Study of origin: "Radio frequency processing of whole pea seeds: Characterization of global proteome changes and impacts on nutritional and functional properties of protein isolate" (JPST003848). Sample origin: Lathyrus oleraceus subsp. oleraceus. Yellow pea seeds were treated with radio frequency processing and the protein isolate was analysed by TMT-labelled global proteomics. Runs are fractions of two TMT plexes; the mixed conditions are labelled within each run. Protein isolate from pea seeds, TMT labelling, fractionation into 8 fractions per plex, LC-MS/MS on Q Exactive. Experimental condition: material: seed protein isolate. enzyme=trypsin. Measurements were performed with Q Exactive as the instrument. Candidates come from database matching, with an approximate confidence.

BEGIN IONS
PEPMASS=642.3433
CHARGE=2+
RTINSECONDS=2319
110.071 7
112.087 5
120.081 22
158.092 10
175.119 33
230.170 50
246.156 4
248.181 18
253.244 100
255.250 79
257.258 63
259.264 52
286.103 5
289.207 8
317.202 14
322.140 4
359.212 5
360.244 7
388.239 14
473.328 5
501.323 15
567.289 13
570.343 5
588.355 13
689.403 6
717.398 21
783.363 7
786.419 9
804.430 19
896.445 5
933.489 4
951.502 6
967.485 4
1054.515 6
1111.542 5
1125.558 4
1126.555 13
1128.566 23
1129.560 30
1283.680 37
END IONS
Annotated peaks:
m/z 112.087: imm R-NH3
m/z 120.081: imm F
m/z 158.092: y1-NH3
m/z 175.119: y1
m/z 230.170: tag ion
m/z 246.156: y2
m/z 289.207: a1
m/z 317.202: b1
m/z 322.140: internal SFS
m/z 360.244: a2
m/z 388.239: b2
m/z 473.328: a3
m/z 501.323: b3
m/z 567.289: y5
m/z 570.343: b4-H2O
m/z 588.355: b4
m/z 689.403: a5
m/z 717.398: b5
m/z 783.363: y7
m/z 786.419: b6-H2O
m/z 804.430: b6
m/z 896.445: y8
m/z 933.489: b7-H2O
m/z 951.502: b7
m/z 967.485: y9
m/z 1283.680: precursor
Best candidate: [TMT6plex]-SALSESFSAR [high, 99%]
Mass error: +0.0 ppm
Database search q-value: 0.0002
Protein's organism: Pisum sativum
Neutral mass: 1282.672 Da